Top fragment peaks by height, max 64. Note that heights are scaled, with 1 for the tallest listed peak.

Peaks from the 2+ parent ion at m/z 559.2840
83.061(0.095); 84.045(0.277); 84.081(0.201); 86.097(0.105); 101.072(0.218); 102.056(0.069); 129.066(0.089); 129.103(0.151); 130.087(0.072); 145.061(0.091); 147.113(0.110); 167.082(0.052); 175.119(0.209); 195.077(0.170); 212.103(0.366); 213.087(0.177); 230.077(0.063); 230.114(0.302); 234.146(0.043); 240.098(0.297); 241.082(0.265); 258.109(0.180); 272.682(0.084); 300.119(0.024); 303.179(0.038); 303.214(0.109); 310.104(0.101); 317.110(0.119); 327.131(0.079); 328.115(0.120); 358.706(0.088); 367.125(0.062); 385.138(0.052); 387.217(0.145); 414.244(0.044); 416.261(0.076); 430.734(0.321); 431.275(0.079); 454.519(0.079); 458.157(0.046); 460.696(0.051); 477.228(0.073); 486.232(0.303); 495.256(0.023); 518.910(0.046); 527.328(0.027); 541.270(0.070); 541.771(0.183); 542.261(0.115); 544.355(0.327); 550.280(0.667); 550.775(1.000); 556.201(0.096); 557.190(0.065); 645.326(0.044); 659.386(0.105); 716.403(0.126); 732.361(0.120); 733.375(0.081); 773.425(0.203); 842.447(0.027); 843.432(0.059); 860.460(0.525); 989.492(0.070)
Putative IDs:
#1 QESGGDLQRK: 0.99
Mods: none | Calculated mass: 1116.5523 Da | Mass error: +1.0 ppm | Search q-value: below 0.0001 | Protein: Integrin alpha-3 (Itga3, Q62470) | Species: Mus musculus | Observed mass: 1116.553 Da
Assigned peaks: E-H2O immonium 84.045, K-NH3 immonium 84.081, L/I immonium 86.097, a1 101.072, E immonium 102.056, y1-H2O 129.103, y1-NH3 130.087, SG internal 145.061, y1 147.113, GGD internal 230.077, a2 230.114, b2-H2O 240.098, b2-NH3 241.082, b2 258.109, y2 303.214, SGGD internal 317.110, b3-H2O 327.131, b3-NH3 328.115, y6++ 358.706, b4-NH3 385.138, y7++ 387.217, y3-NH3 414.244, y8++ 430.734, y3 431.275, b9-H2O++ 477.228, b9++ 486.232, y9++ 495.256, y4-NH3 527.328, y4 544.355, precursor-H2O++ 550.280, precursor-NH3++ 550.775, b6-H2O 556.201, b6-NH3 557.190, y5 659.386, y6 716.403, y7 773.425, y8-H2O 842.447, y8-NH3 843.432, y8 860.460, y9 989.492

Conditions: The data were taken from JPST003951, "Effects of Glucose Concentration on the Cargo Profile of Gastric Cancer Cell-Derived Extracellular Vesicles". Taxonomy: Mus musculus. Digestion protease: trypsin. Measured on Q Exactive.